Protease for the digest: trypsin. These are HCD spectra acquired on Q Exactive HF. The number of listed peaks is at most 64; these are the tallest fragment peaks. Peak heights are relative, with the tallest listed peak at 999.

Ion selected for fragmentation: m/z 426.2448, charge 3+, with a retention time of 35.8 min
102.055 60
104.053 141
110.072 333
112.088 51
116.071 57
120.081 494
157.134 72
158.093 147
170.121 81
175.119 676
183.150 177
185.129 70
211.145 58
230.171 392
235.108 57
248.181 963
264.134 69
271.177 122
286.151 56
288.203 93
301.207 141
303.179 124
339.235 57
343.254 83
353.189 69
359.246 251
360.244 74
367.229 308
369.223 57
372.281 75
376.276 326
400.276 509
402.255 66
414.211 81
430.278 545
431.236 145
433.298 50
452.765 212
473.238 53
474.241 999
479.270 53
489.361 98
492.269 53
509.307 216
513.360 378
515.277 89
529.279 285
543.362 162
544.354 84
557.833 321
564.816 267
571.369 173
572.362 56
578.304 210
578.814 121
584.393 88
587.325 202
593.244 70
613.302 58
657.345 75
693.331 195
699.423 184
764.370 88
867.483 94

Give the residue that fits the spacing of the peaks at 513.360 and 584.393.
Observed difference: 71.033. Matching residue: alanine (A). Residue mass: 71.037.

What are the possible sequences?
(+229.16)-AVLADFQQR (99%)

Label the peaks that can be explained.
  175.119 y1
  400.276 b2
  120.081 Imm-F
  230.171 intact tag
  513.360 b3
  578.304 y4
  693.331 y5
  699.423 b5
  158.093 y1-NH3
  431.236 y3
  301.207 b1
  303.179 y2
  584.393 b4
  764.370 y6
  414.211 y3-NH3
  372.281 a2
  286.151 y2-NH3
  112.088 Imm-R-NH3